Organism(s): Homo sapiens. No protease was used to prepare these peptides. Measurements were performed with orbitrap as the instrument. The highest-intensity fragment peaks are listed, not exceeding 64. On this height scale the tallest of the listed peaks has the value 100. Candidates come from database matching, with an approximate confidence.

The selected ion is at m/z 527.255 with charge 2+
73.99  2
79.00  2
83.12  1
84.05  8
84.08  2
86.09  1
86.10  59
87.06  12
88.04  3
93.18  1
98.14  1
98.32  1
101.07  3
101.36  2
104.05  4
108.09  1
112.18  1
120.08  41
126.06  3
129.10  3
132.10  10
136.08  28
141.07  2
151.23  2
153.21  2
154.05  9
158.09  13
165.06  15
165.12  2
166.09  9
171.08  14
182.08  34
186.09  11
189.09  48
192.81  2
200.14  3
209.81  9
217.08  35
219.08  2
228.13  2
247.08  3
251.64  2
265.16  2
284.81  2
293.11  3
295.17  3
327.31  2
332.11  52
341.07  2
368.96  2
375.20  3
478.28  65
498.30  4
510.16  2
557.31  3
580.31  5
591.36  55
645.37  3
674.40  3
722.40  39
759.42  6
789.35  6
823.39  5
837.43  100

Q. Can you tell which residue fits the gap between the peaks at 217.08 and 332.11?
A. The match is aspartate (D): gap 115.03, residue mass 115.03.

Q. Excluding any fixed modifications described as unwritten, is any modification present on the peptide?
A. No, none.

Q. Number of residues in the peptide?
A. Residues: 9.

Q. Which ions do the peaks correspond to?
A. y1 +F = 166.09, y2 +V = 265.16, y4 +GR = 478.28, y5 +L = 591.36, y6 +M = 722.40, y7 +D = 837.43, b2 +SE = 217.08, b3 +D = 332.11, b7 = 789.35, a2 = 189.09, internal DM-CO = 219.08, internal DM = 247.08, E-H2O immonium = 84.05, L/I immonium = 86.10, D immonium = 88.04, M immonium = 104.05, F immonium = 120.08

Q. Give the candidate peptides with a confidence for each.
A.
1) SEDMLGRVF, probability 99%

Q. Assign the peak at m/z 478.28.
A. m/z 478.28: y4, the last 4 residues (GRVF), charge 1+.

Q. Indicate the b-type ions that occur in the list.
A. b2, b3 and b7.